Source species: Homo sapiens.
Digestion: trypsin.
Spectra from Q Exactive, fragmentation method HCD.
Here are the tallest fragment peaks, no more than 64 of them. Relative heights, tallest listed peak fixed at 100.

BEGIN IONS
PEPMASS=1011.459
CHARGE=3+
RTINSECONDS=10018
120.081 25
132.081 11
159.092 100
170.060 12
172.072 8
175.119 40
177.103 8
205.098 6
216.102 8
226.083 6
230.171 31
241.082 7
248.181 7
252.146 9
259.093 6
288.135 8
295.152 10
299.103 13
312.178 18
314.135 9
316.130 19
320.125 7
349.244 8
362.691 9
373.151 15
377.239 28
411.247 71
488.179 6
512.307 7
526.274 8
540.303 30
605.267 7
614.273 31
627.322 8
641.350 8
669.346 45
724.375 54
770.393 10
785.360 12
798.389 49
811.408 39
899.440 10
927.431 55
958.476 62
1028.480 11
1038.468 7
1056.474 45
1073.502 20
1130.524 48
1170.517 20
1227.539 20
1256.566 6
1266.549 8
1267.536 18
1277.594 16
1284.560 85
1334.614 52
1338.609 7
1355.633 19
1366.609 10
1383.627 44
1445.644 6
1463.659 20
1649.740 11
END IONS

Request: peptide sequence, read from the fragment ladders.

The uncharged mass of the precursor at m/z 1011.459 (3+) is 3031.355 Da.

y ions in order from the C-terminus, measured from water plus a proton (19.018):
y1 175.119: +156.101 = R
y2 312.178: +137.059 = H
y3 411.247: +99.069 = V
y4 526.274: +115.027 = D
y5 627.322: +101.048 = T
y6 724.375: +97.053 = P
y7 811.408: +87.033 = S
y8 958.476: +147.068 = F
y9 1073.502: +115.026 = D
y10 1130.524: +57.022 = G
y11 1277.594: +147.070 = F
y12 1334.614: +57.020 = G
y13 1463.659: +129.045 = E
y14 1649.740: +186.081 = W
Step from the final y ion to the whole peptide (MH+): 1382.62 = residues left unassigned

b ladder, read from the N-terminal end, beginning with a proton (1.007):
b1 377.239: +376.232 = F with the terminal +229.16
b2 540.303: +163.064 = Y
b3 669.346: +129.043 = E
b4 798.389: +129.043 = E
b5 927.431: +129.042 = E
b6 1056.474: +129.043 = E
b7 1170.517: +114.043 = N
b8 1227.539: +57.022 = G
b9 1284.560: +57.021 = G
b10 1383.627: +99.067 = V

Matched peptide: (tmt)-FYEEEENGGVWEGFGDFSPTDVHR. Calculated mass: 3031.346 Da.

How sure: 0.99
Assigned peaks: {"immonium F": 120.081, "immonium W": 159.092, "NG internal": 172.072, "y1": 175.119, "GF-28 internal": 177.103, "GF internal": 205.098, "whole tag": 230.171, "EE-18 internal": 241.082, "EE internal": 259.093, "WE-28 internal": 288.135, "y2-17": 295.152, "y2": 312.178, "PTD internal": 314.135, "WE internal": 316.130, "FGD internal": 320.125, "a1": 349.244, "y6^2": 362.691, "WEG internal": 373.151, "b1": 377.239, "y3": 411.247, "a2": 512.307, "y4": 526.274, "b2": 540.303, "y5": 627.322, "a3": 641.350, "b3": 669.346, "y6": 724.375, "a4": 770.393, "b4": 798.389, "y7": 811.408, "a5": 899.440, "b5": 927.431, "y8": 958.476, "a6": 1028.480, "b6-18": 1038.468, "b6": 1056.474, "y9": 1073.502, "y10": 1130.524, "b7": 1170.517, "b8": 1227.539, "a9": 1256.566, "b9-18": 1266.549, "b9-17": 1267.536, "y11": 1277.594, "b9": 1284.560, "y12": 1334.614, "a10": 1355.633, "b10-17": 1366.609, "b10": 1383.627, "y13-18": 1445.644, "y13": 1463.659, "y14": 1649.740}